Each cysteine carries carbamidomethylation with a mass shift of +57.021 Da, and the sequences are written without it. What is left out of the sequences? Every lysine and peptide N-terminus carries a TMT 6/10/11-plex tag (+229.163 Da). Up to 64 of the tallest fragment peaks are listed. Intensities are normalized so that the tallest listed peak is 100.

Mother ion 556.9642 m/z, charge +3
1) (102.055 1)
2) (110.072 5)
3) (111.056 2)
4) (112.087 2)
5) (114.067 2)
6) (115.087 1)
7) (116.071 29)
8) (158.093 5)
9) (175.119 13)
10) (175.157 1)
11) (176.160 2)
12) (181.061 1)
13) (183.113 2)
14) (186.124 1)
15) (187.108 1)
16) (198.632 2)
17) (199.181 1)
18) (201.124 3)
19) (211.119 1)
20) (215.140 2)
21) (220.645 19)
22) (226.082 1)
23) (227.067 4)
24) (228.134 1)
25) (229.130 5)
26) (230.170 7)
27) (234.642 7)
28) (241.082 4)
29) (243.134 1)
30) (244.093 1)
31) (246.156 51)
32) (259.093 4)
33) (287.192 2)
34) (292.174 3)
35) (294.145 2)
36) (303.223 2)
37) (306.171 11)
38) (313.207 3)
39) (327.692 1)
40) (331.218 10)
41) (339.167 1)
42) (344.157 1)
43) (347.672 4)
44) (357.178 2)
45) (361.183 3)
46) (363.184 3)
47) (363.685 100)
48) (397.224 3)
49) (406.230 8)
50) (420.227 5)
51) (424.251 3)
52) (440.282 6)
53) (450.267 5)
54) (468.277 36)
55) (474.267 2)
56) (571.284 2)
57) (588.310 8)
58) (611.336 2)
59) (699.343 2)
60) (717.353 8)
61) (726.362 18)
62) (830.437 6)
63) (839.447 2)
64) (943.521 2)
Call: THE(me)DILENLDAR (prob. 90%)
Mods: methylation on E3
Formula: C68[13C]4H118N19[15N]O25
Calculated monoisotopic mass: 1667.8682 Da
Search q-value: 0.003
Protein match: 3-mercaptopyruvate sulfurtransferase (Mpst, Q99J99)
Residues: 165-176
Observed mass: 1667.871 Da
Stretches of unproven order: none
Labelled peaks: 175.12 [y1] | 246.16 [y2] | 361.18 [y3] | 474.27 [y4] | 588.31 [y5] | 717.35 [y6] | 830.44 [y7] | 943.52 [y8] | 331.22 [b1] | 468.28 [b2] | 234.64 [b2²⁺] | 611.34 [b3] | 306.17 [b3²⁺] | 726.36 [b4] | 363.69 [b4²⁺] | 839.45 [b5] | 420.23 [b5²⁺] | 158.09 [y1-NH3] | 229.13 [y2-NH3] | 344.16 [y3-NH3] | 571.28 [y5-NH3] | 699.34 [y6-H2O] | 450.27 [b2-H2O] | 303.22 [a1] | 440.28 [a2] | 215.14 [int. LE-CO] | 226.08 [int. EN-H2O] | 228.13 [int. NL] | 241.08 [int. E(me)D-H2O] | 243.13 [int. LE] | 244.09 [int. EN] | 259.09 [int. E(me)D] | 339.17 [int. LEN-H2O] | 357.18 [int. LEN] | 102.06 [Imm-E] | 110.07 [Imm-H] | 112.09 [Imm-R-NH3] | 230.17 [tag ion]

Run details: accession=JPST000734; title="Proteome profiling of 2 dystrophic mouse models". The sample originates from Mus musculus. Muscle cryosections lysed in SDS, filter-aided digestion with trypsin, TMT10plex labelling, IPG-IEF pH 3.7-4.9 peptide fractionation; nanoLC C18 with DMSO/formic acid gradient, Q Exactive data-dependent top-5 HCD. Experimental condition: strain: C57BL/6 background; material: tibialis anterior muscle; health: mixed: healthy and Duchenne muscular dystrophy models; multiplexed genotypes: wild type, mdx, mdx52 (3 mice each); fraction: IEF fraction 48. The enzyme used for digestion was trypsin. These are HCD spectra acquired on Q Exactive.